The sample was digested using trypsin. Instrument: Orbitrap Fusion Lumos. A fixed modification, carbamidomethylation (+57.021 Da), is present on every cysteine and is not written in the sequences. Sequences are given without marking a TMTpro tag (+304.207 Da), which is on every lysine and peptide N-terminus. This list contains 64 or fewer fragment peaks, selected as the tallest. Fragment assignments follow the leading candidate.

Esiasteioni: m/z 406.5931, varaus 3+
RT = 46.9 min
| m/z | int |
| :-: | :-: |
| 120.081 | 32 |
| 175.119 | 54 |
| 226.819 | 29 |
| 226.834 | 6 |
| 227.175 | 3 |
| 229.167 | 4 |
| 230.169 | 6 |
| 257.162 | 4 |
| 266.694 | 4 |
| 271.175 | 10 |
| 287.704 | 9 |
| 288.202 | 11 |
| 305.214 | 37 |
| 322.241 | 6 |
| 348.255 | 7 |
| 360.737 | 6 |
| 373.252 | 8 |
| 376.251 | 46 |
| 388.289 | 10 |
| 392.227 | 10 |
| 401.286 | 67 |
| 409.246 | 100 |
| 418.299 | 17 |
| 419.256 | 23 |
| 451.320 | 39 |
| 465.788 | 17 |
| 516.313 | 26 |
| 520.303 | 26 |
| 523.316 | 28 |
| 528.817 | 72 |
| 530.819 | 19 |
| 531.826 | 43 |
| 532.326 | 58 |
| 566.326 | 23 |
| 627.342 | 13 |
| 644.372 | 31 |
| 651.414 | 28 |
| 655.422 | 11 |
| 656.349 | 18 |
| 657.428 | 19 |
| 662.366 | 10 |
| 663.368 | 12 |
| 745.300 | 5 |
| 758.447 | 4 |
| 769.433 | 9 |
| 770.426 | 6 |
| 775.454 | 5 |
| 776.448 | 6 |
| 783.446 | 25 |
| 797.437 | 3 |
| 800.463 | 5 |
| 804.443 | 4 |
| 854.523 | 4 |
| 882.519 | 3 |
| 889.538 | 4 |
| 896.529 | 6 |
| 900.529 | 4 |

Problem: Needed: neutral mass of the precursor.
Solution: Subtract 1.00728 from the m/z and multiply the result by 3: 1216.757 Da.

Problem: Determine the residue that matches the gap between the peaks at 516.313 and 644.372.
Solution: The residue mass of glutamine (Q) is 128.059, which matches the gap of 128.059.

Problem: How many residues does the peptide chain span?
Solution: 7 residues.

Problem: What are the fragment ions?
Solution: 175.119 -> y1 +R, 288.202 -> y2 +I, 401.286 -> y3 +I, 516.313 -> y4 +D, 644.372 -> y5 +Q, 418.299 -> b1 +I, 287.704 -> b2++ +R, 409.246 -> b4++ +QD, 465.788 -> b5++ +I, 271.175 -> y2-NH3, 627.342 -> y5-NH3, 783.446 -> y6-NH3, 392.227 -> y6-NH3++, 305.214 -> whole tag

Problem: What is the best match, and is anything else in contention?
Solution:
1. IRQDIIR | 0.99